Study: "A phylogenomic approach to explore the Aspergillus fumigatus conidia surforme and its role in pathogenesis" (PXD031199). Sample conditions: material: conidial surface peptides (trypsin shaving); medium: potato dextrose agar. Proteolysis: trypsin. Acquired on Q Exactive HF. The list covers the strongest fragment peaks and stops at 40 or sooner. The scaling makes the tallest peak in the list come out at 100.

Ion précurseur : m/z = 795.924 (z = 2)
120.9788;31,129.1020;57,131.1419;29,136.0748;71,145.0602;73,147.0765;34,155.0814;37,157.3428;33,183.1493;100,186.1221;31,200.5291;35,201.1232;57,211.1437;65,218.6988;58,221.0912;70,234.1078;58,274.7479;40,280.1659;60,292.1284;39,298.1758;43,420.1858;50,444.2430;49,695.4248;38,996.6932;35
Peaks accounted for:
y2 +GA	147.0765
y3 +S	234.1078
y5 +PI	444.2430
b2 +YG	221.0912
b3 +A	292.1284
b4 +Q	420.1858
SPI-H2O internal	280.1659
SPI internal	298.1758
imm. Y	136.0748
Shortlist:
1. YGAQITLVVDSPISGA (prob. 45%)
2. YGAQITIVVDSPISGA (prob. 45%)
3. something unlisted (prob. 10%)
The I/L forms fit the peaks equally well.